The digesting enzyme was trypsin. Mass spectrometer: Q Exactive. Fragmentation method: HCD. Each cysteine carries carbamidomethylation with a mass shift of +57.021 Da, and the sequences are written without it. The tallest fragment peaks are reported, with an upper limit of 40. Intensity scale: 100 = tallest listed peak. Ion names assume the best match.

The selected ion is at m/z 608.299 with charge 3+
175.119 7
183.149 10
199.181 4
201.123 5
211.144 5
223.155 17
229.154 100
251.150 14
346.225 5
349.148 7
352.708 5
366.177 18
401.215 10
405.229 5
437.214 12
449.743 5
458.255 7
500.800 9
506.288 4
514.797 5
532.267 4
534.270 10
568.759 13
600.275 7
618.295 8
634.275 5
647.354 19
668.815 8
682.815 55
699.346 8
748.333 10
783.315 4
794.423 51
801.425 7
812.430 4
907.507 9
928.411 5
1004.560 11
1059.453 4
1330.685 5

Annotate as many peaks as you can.
y2 +PL (229.154), b3 +DIH (366.177), b4 +A (437.214), b5 +Y (600.275), b6 +V (699.346), b7 +I (812.430), b10++ +GGH (532.267), b12++ +GD (618.295), b13++ +E (682.815), b14++ +M (748.333), y2-H2O (211.144), b7-H2O (794.423), a2 (201.123), int IH-CO (223.155), int IH (251.150)

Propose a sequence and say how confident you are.
  DIHAYVIGGHGDEMVPL, high

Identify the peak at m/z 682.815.
Ion b13++ is the peak at m/z 682.815: the first 13 residues (DIHAYVIGGHGDE), charge 2+.

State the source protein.
Malate dehydrogenase 1 (mdh1, O67655), residues 181 to 197.

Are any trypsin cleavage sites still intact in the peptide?
No missed sites.

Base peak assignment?
The peak at m/z 229.154 is the ion y2, which here means the last 2 residues (PL), charge 1+.